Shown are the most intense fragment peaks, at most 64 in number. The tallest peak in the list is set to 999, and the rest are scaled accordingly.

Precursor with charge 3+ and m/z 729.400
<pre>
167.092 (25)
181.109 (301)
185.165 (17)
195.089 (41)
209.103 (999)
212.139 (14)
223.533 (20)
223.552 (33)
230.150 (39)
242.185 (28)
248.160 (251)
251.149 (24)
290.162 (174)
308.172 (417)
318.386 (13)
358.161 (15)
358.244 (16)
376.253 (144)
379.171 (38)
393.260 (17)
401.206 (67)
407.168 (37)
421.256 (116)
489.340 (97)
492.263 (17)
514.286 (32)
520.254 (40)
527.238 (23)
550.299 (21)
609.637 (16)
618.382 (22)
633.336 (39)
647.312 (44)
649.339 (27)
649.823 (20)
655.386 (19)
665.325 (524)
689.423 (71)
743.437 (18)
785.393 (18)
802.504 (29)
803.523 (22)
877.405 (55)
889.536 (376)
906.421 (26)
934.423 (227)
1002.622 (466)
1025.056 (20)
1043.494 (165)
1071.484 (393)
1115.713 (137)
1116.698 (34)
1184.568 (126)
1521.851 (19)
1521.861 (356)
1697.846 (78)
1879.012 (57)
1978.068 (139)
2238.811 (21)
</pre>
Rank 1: HAVIEDPDGHLISIAEIKTK
Estimated confidence: confident, 99%
Molecular formula: C97H160N26O31
Matched intensity: 94%
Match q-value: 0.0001
Protein match: Putative glyoxalase/bleomycin resistance protein/dioxygenase (NVIE_003830, A0A060HGV2)
Protein positions: 128-147
Organism: Nitrososphaera viennensis
Precursor neutral mass: 2185.178 Da
Order taken from the database: P7-D8, T19-K20
Ion assignments:
167.092	int. GH-28
181.109	a2
195.089	int. GH
209.103	b2
230.150	y2-18
242.185	int. IK
248.160	y2
251.149	int. HL
290.162	b3-18
308.172	b3
358.161	int. IED
358.244	y3-18
376.253	y3
393.260	a4
401.206	int. SIAE
407.168	int. PDGH
421.256	b4
489.340	y4
520.254	int. PDGHL
527.238	b10-18^2
550.299	b5
618.382	y5
633.336	int. PDGHLI
647.312	b6-18
665.325	b6
689.423	y6
802.504	y7
877.405	b8
889.536	y8
934.423	b9
1002.622	y9
1025.056	y19^2
1043.494	a10
1071.484	b10
1115.713	y10
1184.568	b11
1521.861	y14
1697.846	b16
1879.012	y17
1978.068	y18

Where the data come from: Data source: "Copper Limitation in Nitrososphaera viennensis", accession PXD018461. Taxonomy: Nitrososphaera viennensis EN76. Sample details: strain: EN76; material: cells; treatment: copper limitation (TETA chelator); time: 13 days; extract: TRIzol protein extract. The proteins underwent trypsin digestion. Instrument for these spectra: Q Exactive Plus. Note that fragments of known charge are reported as if singly charged.